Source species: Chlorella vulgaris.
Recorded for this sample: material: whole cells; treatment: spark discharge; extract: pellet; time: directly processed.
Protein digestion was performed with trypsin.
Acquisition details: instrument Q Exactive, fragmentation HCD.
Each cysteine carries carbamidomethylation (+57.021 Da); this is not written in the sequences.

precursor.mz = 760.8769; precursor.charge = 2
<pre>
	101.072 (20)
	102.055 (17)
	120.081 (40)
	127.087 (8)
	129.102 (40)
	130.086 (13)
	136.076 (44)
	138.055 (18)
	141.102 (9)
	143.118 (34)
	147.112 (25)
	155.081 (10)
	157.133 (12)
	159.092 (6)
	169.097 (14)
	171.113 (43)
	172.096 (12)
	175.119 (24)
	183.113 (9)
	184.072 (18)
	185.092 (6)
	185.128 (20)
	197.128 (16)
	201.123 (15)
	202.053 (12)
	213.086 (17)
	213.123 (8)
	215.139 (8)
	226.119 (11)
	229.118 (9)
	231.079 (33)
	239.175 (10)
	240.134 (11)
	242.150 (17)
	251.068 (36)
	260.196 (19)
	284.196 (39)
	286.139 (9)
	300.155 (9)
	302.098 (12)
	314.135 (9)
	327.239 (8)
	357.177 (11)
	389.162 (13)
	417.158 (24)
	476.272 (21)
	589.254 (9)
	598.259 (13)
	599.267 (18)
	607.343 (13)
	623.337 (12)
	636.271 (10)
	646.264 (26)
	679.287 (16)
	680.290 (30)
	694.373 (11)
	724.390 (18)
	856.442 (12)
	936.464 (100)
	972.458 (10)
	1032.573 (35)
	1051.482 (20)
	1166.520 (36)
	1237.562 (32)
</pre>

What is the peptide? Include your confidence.
  LGLADDPDTFSELK, 99%

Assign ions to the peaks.
102.055 is imm E, 120.081 is imm F, 129.102 is y1-H2O+, 130.086 is y1-NH3+, 143.118 is a2+, 147.112 is y1+, 171.113 is b2+, 242.150 is internal GLA, 260.196 is y2+, 284.196 is b3+, 300.155 is internal LAD, 302.098 is internal ADD, 314.135 is internal PDT, 357.177 is internal GLAD, 476.272 is y4+, 623.337 is y5+, 724.390 is y6+, 936.464 is y8+, 1051.482 is y9+, 1166.520 is y10+, 1237.562 is y11+

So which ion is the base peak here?
m/z 936.464 is assigned as y8+, that is, the last 8 residues (PDTFSELK), charge 1+.

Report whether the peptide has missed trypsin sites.
The peptide contains none.

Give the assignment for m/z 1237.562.
Ion: y11+. m/z: 1237.562. Corresponds to the last 11 residues (ADDPDTFSELK), charge 1+.